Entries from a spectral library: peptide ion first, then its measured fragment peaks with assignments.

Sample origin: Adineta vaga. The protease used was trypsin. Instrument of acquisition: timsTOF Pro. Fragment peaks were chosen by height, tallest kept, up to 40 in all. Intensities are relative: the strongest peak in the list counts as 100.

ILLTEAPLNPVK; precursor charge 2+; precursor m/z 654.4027
> 227.176:16 "b2"
> 231.098:7 "internal-TE"
> 325.188:9 "internal-PLN"
> 328.223:6 "internal-LLT"
> 340.260:9 "b3"
> 343.162:8
> 343.235:24 "y3"
> 396.225:6 "internal-APLN"
> 415.219:16 "internal-LTEA"
> 423.296:9 "b4-H2O"
> 440.250:7 "y4-NH3"
> 441.310:9 "b4"
> 457.275:20 "y4"
> 510.297:10
> 521.309:11 "internal-PLNPV"
> 528.304:11
> 532.311:13 "y10-H2O²⁺"
> 552.341:8 "b5-H2O"
> 570.357:13 "b5"
> 589.357:6
> 623.377:10 "b6-H2O"
> 625.353:7
> 626.316:8
> 645.402:11 "parent-H2O²⁺"
> 650.388:11 "y6-NH3"
> 667.414:100 "y6"
> 668.391:5
> 720.448:6
> 724.420:8
> 738.451:90 "b7"
> 739.398:7
> 849.485:7 "y8-H2O"
> 850.474:6 "y8-NH3"
> 853.462:17
> 867.494:61 "y8"
> 947.537:6
> 948.553:7 "b9-NH3"
> 966.544:11
> 968.539:95 "y9"
> 1081.626:65 "y10"
Confidence in the match: 99%

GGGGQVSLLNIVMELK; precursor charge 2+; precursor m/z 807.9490
> 246.122:12
> 339.143:9 "b5-H2O"
> 340.124:28 "b5-NH3"
> 345.187:9
> 357.154:17 "b5"
> 371.230:10 "y3-H2O"
> 389.242:7 "y3"
> 394.165:10
> 411.199:23
> 428.225:28 "a6"
> 438.210:14 "b6-H2O"
> 439.194:30 "b6-NH3"
> 456.220:33 "b6"
> 520.279:60 "y4"
> 525.242:11 "b7-H2O"
> 526.226:8 "b7-NH3"
> 543.253:15 "b7"
> 619.350:44 "y5"
> 621.300:10
> 638.324:20 "b8-H2O"
> 639.313:12 "b8-NH3"
> 656.336:21 "b8"
> 683.346:7
> 685.397:8 "y12-NH3²⁺"
> 708.366:10
> 732.429:18 "y6"
> 769.419:13 "b9"
> 798.935:8 "parent-H2O²⁺"
> 799.456:11
> 799.945:9
> 846.476:52 "y7"
> 883.466:9 "b10"
> 959.559:64 "y8"
> 967.469:10
> 968.471:10
> 996.552:10 "b11"
> 1072.644:38 "y9"
> 1159.675:100 "y10"
> 1162.674:8
> 1258.748:23 "y11"
Confidence in the match: 99%

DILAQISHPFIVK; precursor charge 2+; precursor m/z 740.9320
> 201.124:13 "a2"
> 229.117:12 "b2"
> 245.130:7 "internal-PF"
> 313.188:18 "internal-LAQ"
> 342.201:47 "b3"
> 358.210:7 "internal-PFI"
> 359.265:11 "y3"
> 413.240:28 "b4"
> 457.285:9
> 506.337:7 "y4"
> 526.306:19 "y9-NH3²⁺"
> 535.319:12
> 537.280:8
> 541.298:28 "b5"
> 570.333:28 "y10²⁺"
> 582.306:19
> 603.389:100 "y5"
> 618.865:7
> 626.874:24 "y11²⁺"
> 627.380:31 "y11²⁺ M+1"
> 654.378:8 "b6"
> 681.372:14
> 696.393:10
> 710.365:9
> 753.405:9
> 795.401:16
> 823.448:11
> 827.477:98 "y7"
> 878.475:12 "b8"
> 895.495:9
> 940.561:60 "y8"
> 994.560:8
> 1022.529:12
> 1050.610:8 "y9-H2O"
> 1051.594:14 "y9-NH3"
> 1068.625:51 "y9"
> 1139.656:72 "y10"
> 1141.686:9
> 1236.685:9
> 1252.741:19 "y11"
Confidence in the match: 99%

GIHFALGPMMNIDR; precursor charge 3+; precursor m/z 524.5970
> 238.083:5
> 290.144:9 "y2"
> 308.171:19 "b3"
> 324.661:5 "y5²⁺"
> 383.220:14
> 397.228:5 "b8²⁺"
> 403.230:6 "y3"
> 404.239:6
> 438.711:18 "y7²⁺"
> 439.706:5
> 455.243:19 "b4"
> 461.889:5
> 467.215:6 "y8²⁺"
> 469.258:7 "internal-IHFA"
> 481.255:8
> 500.247:7 "y4-NH3"
> 508.934:6
> 512.258:6
> 517.271:84 "y4"
> 526.277:38 "b5"
> 528.239:9
> 538.272:6
> 583.293:8
> 584.304:5
> 611.365:9 "a6"
> 639.362:19 "b6"
> 648.312:86 "y5"
> 650.309:19
> 659.280:5
> 668.389:12 "a7"
> 678.381:13 "b7-H2O"
> 680.356:12
> 696.383:100 "b7"
> 762.332:10 "y6-NH3"
> 764.320:8
> 779.350:36 "y6"
> 781.349:19
> 876.411:5 "y7"
> 896.478:15 "a9"
> 924.475:15 "b9"
Confidence in the match: 99%

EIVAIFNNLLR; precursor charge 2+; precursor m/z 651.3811
> 215.139:12 "a2"
> 243.134:9 "b2"
> 296.200:4
> 312.193:2
> 314.170:2
> 324.193:13 "b3-H2O"
> 342.177:2 "internal-NNL"
> 342.205:13 "b3"
> 395.228:7 "b4-H2O"
> 401.289:4 "y3"
> 405.213:2
> 413.241:17 "b4"
> 414.228:2
> 422.242:5
> 436.755:3 "y7-NH3²⁺"
> 445.765:2
> 461.257:2
> 490.252:3
> 498.329:2 "a5"
> 508.315:3 "b5-H2O"
> 515.327:7 "y4"
> 515.348:2
> 526.327:2 "b5"
> 536.329:3
> 555.230:2
> 585.305:2
> 612.348:3 "y5-NH3"
> 629.375:34 "y5"
> 674.372:3
> 747.475:3
> 759.417:8 "y6-NH3"
> 776.442:100 "y6"
> 872.497:2 "y7-NH3"
> 873.498:2
> 877.983:2
> 889.526:54 "y7"
> 960.561:70 "y8"
> 1025.571:7
> 1042.604:3 "y9-NH3"
> 1059.630:43 "y9"
Confidence in the match: 99%